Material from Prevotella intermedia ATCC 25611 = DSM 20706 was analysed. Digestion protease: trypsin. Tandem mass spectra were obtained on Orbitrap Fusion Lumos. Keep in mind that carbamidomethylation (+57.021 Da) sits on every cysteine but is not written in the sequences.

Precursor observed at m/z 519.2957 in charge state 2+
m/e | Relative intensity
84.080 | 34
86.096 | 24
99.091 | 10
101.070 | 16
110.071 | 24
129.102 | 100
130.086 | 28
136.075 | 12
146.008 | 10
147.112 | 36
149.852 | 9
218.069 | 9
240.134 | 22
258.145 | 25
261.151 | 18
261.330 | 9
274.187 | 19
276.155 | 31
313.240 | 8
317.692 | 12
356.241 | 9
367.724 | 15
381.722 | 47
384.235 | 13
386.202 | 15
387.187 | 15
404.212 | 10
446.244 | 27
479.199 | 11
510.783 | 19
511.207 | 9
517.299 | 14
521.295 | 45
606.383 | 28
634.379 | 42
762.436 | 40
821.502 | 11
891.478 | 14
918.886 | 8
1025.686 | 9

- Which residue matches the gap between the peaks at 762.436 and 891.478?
  A difference of 129.042 is observed; it matches glutamate (E), residue mass 129.043.

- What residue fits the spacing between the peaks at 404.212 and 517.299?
  The match is leucine or isoleucine (L/I): gap 113.087, residue mass 113.084.

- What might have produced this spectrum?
  1. RNLHLQEK: 99%

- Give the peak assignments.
  * 84.080 = imm K-17
* 86.096 = imm L/I
* 101.070 = imm Q
* 110.071 = imm H
* 129.102 = y1-18
* 130.086 = y1-17
* 147.112 = y1
* 258.145 = y2-18
* 261.151 = b4(2+)
* 276.155 = y2
* 317.692 = b5(2+)
* 356.241 = a3
* 381.722 = b6(2+)
* 384.235 = b3
* 386.202 = y3-18
* 387.187 = y3-17
* 404.212 = y3
* 446.244 = b7(2+)
* 510.783 = precursor-17(2+)
* 517.299 = y4
* 521.295 = b4
* 606.383 = a5
* 634.379 = b5
* 762.436 = b6
* 891.478 = b7

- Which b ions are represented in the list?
  b3, b4, b5, b6 and b7.

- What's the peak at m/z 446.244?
  At m/z 446.244 the ion is b7(2+), which denotes the first 7 residues (RNLHLQE), charge 2+.

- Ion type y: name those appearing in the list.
  y1, y2, y3 and y4.